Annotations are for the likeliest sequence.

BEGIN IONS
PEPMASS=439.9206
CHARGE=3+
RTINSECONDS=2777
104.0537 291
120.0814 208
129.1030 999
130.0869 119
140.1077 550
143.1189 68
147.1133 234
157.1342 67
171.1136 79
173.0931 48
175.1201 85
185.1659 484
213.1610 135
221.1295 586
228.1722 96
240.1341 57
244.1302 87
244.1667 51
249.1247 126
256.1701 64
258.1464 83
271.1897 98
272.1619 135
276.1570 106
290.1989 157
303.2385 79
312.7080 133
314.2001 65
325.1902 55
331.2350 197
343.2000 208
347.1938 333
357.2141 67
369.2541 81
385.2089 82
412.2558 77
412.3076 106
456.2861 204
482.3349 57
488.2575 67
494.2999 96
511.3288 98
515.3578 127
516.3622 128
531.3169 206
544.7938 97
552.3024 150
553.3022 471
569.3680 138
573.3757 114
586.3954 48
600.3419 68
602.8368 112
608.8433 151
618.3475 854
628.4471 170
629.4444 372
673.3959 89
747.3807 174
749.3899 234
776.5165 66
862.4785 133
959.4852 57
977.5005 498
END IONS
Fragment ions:
147.1133	y1
276.1570	y2
347.1938	y3
531.3169	y4
618.3475	y5
749.3899	y6
862.4785	y7
977.5005	y8
553.3022	y9++
602.8368	y10++
213.1610	b2
456.2861	b4
569.3680	b5
129.1030	y1-H2O
130.0869	y1-NH3
258.1464	y2-H2O
600.3419	y5-H2O
959.4852	y8-H2O
544.7938	y9-NH3++
185.1659	a2
228.1722	internal-VK
244.1302	internal-KD
244.1667	internal-SK[+56.0262]-CO
272.1619	internal-SK[+56.0262]
343.2000	internal-VKD
357.2141	internal-KDL
385.2089	internal-K[+56.0262]AE
488.2575	internal-KDLM
104.0537	M immonium
Candidate: IVKDLMSK[+56.0262]AEK
Certainty: 0.90
Modified residues: propionylation on K8
Formula: C58H104N14O18S
Calculated mass: 1316.7374 Da
Mass error: +2.0 ppm
Intensity explained: 58%
Species: Homo sapiens
Residues whose order the peaks leave open: none

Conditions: The sample derives from Homo sapiens. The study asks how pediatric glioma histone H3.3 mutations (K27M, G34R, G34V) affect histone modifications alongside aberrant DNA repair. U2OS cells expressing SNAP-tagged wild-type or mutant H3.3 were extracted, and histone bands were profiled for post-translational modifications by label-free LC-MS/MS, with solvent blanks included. Recorded for this sample: strain: U2OS; material: cells (histone gel bands from total extract). The enzyme used for digestion was trypsin. Fragmentation was carried out by HCD, with Q Exactive HF as the instrument.